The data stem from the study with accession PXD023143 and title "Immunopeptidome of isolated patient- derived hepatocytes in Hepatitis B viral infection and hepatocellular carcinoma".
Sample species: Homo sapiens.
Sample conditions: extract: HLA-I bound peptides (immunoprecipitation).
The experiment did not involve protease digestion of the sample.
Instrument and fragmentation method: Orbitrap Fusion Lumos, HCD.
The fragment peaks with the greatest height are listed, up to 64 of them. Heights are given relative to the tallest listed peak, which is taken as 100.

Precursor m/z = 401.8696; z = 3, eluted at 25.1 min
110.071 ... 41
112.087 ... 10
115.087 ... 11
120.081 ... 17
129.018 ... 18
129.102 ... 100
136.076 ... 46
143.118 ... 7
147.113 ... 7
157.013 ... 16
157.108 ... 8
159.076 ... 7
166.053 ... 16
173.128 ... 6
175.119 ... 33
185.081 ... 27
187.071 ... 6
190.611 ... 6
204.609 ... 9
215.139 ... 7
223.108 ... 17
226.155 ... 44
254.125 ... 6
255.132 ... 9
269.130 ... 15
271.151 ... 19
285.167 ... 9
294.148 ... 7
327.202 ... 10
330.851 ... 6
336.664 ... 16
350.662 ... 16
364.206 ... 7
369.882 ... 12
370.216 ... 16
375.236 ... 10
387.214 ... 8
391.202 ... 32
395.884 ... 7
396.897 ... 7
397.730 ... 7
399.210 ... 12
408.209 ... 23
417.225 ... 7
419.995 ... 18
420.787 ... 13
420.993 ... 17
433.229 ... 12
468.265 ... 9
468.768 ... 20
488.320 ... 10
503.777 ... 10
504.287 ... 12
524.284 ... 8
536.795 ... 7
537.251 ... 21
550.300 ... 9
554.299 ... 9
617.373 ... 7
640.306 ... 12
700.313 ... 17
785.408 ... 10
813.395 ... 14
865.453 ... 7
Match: NRHEYLPKM(ox) (prob. 99%)
Modifications: oxidation on M9
Chemical formula: C52H82N16O15S
Precursor mass error: +0.3 ppm
Cleavages seen: 7 of 8
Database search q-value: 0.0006
Protein: Autophagy-related protein 101 (ATG101, Q9BSB4)
Residues: 160-168
Taxon: Homo sapiens
Order not shown by the fragments: N1-R2
Fragment matches:
- imm H, 110.071
- imm R-NH3, 112.087
- imm Y, 136.076
- y1, 166.053
- b3++, 204.609
- b2-NH3, 254.125
- b4++, 269.130
- b2, 271.151
- y2, 294.148
- y3-CH4SO, 327.202
- b5++, 350.662
- y3, 391.202
- b3, 408.209
- y4, 504.287
- b4, 537.251
- b5, 700.313
- a6, 785.408
- b6, 813.395